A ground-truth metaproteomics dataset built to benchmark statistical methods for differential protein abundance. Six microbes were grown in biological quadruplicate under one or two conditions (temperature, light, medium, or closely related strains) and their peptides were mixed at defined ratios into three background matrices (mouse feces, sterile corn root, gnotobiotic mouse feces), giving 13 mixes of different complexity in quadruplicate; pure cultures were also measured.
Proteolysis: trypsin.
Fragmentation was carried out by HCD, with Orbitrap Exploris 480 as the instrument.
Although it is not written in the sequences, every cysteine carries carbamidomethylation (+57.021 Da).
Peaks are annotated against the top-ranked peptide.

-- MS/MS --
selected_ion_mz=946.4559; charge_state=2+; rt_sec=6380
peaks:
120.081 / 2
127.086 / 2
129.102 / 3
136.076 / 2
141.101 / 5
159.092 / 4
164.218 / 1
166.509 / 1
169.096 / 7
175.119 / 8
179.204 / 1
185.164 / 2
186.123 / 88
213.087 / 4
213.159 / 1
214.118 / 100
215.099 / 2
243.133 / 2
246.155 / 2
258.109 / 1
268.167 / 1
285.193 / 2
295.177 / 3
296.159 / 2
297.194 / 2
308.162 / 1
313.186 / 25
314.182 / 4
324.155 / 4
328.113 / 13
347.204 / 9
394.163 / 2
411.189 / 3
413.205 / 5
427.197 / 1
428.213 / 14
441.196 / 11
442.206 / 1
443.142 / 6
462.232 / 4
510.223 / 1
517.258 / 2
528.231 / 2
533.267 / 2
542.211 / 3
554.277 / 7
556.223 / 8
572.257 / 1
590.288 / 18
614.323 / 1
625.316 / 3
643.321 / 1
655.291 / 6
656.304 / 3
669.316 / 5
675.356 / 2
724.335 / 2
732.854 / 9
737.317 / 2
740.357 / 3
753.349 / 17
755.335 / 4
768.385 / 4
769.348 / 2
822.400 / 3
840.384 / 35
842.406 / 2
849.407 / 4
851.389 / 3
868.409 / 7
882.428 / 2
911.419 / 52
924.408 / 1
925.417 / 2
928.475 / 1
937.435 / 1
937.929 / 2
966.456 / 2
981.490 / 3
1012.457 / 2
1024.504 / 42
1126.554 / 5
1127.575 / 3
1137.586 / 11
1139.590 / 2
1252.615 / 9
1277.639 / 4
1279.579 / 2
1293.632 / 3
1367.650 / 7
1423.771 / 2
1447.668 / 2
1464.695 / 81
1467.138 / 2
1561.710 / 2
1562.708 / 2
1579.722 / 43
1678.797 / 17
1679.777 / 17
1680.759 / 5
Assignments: 175.119 y1 +R | 246.155 y2 +A | 347.204 y3 +T | 462.232 y4 +D | 533.267 y5 +A | 590.288 y6 +G | 753.349 y7 +Y | 840.384 y8 +S | 911.419 y9 +A | 1024.504 y10 +I | 1137.586 y11 +I | 1252.615 y12 +D | 1367.650 y13 +D | 1464.695 y14 +P | 732.854 y14 2+ | 1579.722 y15 +D | 1678.797 y16 +V | 214.118 b2 +NV | 313.186 b3 +V | 428.213 b4 +D | 868.409 b8 | 981.490 b9 +I | 1447.668 y14-NH3 | 724.335 y14-NH3 2+ | 1561.710 y15-H2O | 1562.708 y15-NH3 | 295.177 b3-H2O | 296.159 b3-NH3 | 411.189 b4-NH3 | 737.317 b7-H2O | 186.123 a2 | 285.193 a3 | 213.087 DP internal | 328.113 DPD internal | 441.196 PDDI internal | 443.142 DPDD internal | 625.316 PDDIIA internal | 136.076 immonium Y
Sequences that fit:
1. NVVDPDDIIASYGADTAR (0.99)
Modified residues: none
Monoisotopic mass: 1890.8959 Da
Precursor mass error: +0.7 ppm
Bond coverage: 16 of 17
Neutral mass: 1890.897 Da